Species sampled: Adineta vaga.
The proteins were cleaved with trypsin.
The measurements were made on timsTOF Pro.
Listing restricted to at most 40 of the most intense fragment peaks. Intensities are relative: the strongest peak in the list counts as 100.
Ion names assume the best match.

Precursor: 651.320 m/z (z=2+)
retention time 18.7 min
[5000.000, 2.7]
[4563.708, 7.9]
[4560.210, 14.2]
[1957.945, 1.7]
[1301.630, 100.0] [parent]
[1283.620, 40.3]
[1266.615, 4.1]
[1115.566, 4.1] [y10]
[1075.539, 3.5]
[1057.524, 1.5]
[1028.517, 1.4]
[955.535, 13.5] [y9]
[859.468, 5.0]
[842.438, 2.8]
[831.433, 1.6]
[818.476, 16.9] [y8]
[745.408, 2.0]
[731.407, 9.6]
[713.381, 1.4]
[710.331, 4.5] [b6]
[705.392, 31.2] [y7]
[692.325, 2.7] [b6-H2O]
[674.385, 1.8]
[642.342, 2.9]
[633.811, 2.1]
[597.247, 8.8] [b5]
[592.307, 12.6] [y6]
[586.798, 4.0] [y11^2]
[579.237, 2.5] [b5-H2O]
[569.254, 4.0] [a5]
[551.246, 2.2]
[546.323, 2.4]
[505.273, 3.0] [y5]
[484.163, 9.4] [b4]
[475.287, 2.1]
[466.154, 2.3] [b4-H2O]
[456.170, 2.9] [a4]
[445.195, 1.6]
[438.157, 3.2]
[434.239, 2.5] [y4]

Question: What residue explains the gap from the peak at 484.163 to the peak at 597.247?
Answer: Taking the difference yields 113.084, in agreement with leucine or isoleucine (L/I), residue mass 113.084.

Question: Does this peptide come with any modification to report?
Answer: Yes. To be listed: carbamidomethylation on C3.

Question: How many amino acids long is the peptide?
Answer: The peptide has 12 residues.

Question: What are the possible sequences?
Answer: EGC(+57.02)HILSATTGR (firm, 99%)

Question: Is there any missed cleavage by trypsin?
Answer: Zero missed sites.